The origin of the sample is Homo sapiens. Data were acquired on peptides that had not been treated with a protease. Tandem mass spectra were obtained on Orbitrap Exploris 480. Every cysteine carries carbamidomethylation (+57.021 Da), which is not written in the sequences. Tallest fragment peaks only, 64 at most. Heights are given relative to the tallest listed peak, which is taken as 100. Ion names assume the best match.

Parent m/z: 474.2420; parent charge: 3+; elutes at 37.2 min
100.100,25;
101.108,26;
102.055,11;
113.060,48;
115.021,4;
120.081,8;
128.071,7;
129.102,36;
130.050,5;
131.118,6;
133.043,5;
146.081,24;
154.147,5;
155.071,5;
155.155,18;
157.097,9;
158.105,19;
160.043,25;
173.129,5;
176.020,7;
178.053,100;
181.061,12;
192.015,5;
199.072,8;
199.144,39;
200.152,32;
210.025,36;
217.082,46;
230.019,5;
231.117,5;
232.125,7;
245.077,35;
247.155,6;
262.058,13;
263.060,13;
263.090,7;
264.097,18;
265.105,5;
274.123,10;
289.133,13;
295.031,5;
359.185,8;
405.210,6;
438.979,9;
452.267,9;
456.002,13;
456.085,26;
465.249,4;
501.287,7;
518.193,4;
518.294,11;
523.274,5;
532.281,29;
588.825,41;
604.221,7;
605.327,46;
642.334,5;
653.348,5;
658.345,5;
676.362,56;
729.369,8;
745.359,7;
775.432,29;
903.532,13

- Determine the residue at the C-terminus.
  T = threonine.

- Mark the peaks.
  405.210 y3, 518.294 y4, 605.327 y5, 676.362 y6, 775.432 y7, 903.532 y8, 452.267 y8++, 532.281 y9++, 588.825 y10++, 653.348 y11++, 245.077 b2, 518.193 b4, 745.359 b6, 102.055 y1-H2O, 523.274 y9-H2O++, 217.082 a2, 501.287 int. LCKV, 101.108 immonium K, 133.043 immonium C(cam)

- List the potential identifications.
  DELCKVASLRET (confidence 0.99)

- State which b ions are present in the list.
  b2, b4 and b6.

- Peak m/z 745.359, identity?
  Peak m/z 745.359 -> b6: the first 6 residues (DELCKV), charge 1+.

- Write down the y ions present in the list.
  y3, y4, y5, y6, y7, y8, y9, y10 and y11.